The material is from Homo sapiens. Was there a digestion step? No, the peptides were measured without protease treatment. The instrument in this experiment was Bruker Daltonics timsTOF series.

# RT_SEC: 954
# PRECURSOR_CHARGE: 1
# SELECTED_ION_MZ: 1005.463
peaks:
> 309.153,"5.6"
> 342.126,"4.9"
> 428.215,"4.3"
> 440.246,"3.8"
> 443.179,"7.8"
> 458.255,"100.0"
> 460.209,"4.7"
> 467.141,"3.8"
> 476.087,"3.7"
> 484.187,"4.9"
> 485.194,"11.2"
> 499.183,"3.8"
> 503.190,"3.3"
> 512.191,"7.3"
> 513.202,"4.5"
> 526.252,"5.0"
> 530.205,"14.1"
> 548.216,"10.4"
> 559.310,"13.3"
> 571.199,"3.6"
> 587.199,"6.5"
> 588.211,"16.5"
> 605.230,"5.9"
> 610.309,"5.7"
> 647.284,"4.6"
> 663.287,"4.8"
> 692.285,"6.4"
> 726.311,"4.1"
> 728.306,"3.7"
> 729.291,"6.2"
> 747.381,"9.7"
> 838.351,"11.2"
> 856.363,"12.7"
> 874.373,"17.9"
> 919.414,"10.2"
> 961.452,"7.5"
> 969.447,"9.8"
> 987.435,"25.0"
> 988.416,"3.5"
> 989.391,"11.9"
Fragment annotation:
| m/z | ion |
|---|---|
| 458.255 | y4 |
| 559.310 | y5 |
| 747.381 | y7 |
| 548.216 | b5 |
| 874.373 | b8 |
| 440.246 | y4-H2O |
| 530.205 | b5-H2O |
| 728.306 | b7-H2O |
| 856.363 | b8-H2O |
| 428.215 | TPTQ internal |
ID: EETSTPTQL (prob. 99%)
Modifications: none | Formula: C41H68N10O19 | Calculated monoisotopic mass: 1004.4662 Da | Matched intensity: 47% | Cleavages seen: 4 of 8 | From protein: EH domain-containing protein 4 (EHD4, Q9H223) | Location: 403-411 | Organism: Homo sapiens | Residues whose order the peaks leave open: T3-S4, P6-Q8